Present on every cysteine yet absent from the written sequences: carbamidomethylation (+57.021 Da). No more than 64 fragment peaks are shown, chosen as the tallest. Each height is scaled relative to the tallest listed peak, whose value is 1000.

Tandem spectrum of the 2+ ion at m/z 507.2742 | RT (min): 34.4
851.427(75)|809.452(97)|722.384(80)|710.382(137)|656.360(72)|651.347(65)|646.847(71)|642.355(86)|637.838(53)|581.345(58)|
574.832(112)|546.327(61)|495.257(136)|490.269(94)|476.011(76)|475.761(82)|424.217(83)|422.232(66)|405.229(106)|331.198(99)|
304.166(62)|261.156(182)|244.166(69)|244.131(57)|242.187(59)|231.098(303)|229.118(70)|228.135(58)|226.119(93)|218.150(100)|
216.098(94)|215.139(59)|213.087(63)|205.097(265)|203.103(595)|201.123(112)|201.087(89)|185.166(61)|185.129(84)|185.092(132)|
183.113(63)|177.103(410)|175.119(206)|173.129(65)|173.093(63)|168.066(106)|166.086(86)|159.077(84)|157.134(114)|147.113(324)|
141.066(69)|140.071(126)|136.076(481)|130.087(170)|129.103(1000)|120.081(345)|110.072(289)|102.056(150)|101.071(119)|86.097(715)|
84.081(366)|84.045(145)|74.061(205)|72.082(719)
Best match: GFVEIHSPK (almost certain)
Mods: none
Monoisotopic mass: 1012.5342 Da
Precursor mass error: -0.3 ppm
Share of listed intensity explained: 52%
Protein: aspartate--tRNA ligase (ASPRS, D7FT77)
Position in protein: 326-334
Measured neutral mass: 1012.534 Da
Assignments: 129.103 y1-H2O; 72.082 imm V; 86.097 imm L/I; 177.103 a2; 84.081 imm K-NH3; 120.081 imm F; 147.113 y1; 110.072 imm H; 205.097 b2; 130.087 y1-NH3; 102.056 imm E; 84.045 imm E-H2O; 710.382 y6; 405.229 y7²⁺; 331.198 y3; 809.452 y7; 226.119 y4-NH3²⁺; 244.166 y2; 304.166 b3; 581.345 y5
Probable co-eluting peptide: TEEALKEAGVAYNK/3 at m/z 508.26, with 231.098 b2; 261.156 y2; 424.217 y3; 495.257 y4; 651.347 y6; 722.384 y7; 851.427 y8

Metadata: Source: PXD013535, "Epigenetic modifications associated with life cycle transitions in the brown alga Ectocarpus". Organism: Ectocarpus siliculosus. The sample: strain: Ec32; material: histones from isolated nuclei; extract: acid-extracted histones, SDS-PAGE gel band, protease digest. Digestion was done with trypsin. The measurements used Q Exactive HF-X as the mass spectrometer and HCD for fragmentation.